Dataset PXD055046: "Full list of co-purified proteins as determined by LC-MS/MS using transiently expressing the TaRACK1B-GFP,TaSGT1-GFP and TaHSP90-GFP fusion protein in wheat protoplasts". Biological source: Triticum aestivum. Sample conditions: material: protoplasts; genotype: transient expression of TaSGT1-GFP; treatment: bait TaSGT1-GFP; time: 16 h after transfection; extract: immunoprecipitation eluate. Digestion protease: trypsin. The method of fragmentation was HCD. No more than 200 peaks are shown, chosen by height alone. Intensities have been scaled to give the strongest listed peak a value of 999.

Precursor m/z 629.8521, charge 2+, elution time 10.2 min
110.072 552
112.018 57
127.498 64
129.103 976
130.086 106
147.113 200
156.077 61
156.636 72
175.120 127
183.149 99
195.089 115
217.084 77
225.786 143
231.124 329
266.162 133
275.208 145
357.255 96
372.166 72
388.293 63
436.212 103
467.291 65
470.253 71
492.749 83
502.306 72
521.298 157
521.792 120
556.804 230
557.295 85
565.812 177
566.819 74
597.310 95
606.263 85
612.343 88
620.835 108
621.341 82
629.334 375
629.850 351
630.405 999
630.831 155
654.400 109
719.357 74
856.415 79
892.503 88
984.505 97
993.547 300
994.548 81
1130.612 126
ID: KHTTHHEIKK
Confidence in the match: 99%
Mods: none | Molecular formula: C55H91N19O15 | Theoretical neutral mass: 1257.6942 Da | Error: -3.6 ppm | Intensity explained: 45% | Backbone bonds with an ion: 7 of 9 | Precursor neutral mass: 1257.690 Da | Order not shown by the fragments: T4-H5, H6-E7
Annotation:
147.113: y1
275.208: y2
388.293: y3
654.400: y5
892.503: y7
993.547: y8
1130.612: y9
565.812: y9++
266.162: b2
436.212: b7++
984.505: b8
556.804: b9++
129.103: y1-H2O
130.086: y1-NH3
557.295: y9-NH3++
110.072: immonium H
994.548: y8 M+1